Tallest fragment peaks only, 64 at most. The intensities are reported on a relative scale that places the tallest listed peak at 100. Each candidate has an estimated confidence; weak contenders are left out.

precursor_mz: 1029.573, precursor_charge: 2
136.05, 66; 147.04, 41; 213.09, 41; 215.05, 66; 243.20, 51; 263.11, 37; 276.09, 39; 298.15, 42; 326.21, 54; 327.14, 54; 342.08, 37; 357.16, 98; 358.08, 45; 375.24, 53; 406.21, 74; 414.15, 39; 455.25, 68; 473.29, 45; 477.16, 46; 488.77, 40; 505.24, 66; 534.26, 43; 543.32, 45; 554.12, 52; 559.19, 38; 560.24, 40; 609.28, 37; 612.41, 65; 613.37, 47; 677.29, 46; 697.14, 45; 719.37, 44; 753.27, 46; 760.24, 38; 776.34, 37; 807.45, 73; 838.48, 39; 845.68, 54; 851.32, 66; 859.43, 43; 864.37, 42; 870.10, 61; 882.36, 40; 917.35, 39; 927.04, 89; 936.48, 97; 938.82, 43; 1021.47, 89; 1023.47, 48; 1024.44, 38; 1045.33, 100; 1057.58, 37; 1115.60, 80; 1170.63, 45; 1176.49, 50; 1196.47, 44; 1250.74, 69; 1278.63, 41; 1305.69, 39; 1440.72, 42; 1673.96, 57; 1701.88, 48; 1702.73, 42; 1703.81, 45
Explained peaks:
  147.04 y1 +K
  357.16 y3 +PL
  1440.72 y13
  243.20 b2 +EI
  406.21 b3 +Y
  505.24 b4 +V
  776.34 b7 +LGT
  1701.88 b15
  215.05 a2
  136.05 Imm-Y
  1702.73 b15 M+1
Top hit: EIYVLGTRPIPFNSNPLK
Match confidence: 0.90
Modified residues: none; Monoisotopic mass: 2057.1310 Da; Share of listed intensity explained: 19%; Bonds covered: 7 of 17; Observed mass: 2057.131 Da; Stretches of unproven order: E1-I2, G6-T7, R8-N15, P16-L17

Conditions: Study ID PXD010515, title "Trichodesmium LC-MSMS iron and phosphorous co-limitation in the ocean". Source species: Trichodesmium erythraeum IMS101. The sample: strain: IMS101. Digestion enzyme: trypsin. Instrument | Orbitrap Fusion. MS2 resolution: low (0.5 m/z tolerance).